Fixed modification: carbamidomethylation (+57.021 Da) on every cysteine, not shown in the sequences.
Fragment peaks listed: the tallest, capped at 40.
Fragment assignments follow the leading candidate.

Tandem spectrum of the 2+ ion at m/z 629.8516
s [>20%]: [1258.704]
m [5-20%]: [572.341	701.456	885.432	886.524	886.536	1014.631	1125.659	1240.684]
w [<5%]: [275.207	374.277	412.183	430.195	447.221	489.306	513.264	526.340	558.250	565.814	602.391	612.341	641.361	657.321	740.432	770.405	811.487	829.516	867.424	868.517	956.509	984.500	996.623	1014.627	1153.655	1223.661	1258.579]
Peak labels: y2 +KK at 275.207 | y3 +V at 374.277 | y4 +D at 489.306 | y5 +L at 602.391 | y6 +V at 701.456 | y7 +Q at 829.516 | y8 +G at 886.536 | y9 +K at 1014.631 | y10++ +E at 572.341 | b4 at 430.195 | b5 +Q at 558.250 | b6 +V at 657.321 | b7 +L at 770.405 | b8 +D at 885.432 | b9 +V at 984.500 | y9-H2O at 996.623 | y10-H2O at 1125.659 | b4-H2O at 412.183 | b8-H2O at 867.424 | a9 at 956.509 | prec at 1258.704
Putative IDs:
1) DEKGQVLDVKK (99%)
PTMs: none; Chemical formula: C54H95N15O19; Theoretical neutral mass: 1257.6929 Da; Precursor error: -3.3 ppm; Explained intensity: 83%; Cleavages seen: 9 of 10; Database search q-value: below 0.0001; Residues whose order the peaks leave open: none

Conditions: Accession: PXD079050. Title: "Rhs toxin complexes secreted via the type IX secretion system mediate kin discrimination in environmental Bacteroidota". The sample under study is from Chryseobacterium nematophagum. Conditions of this sample: material: culture supernatant (secreted proteins); genotype: wild type; time: overnight culture; extract: TCA precipitation. The enzyme used for digestion was trypsin. Recorded on timsTOF HT.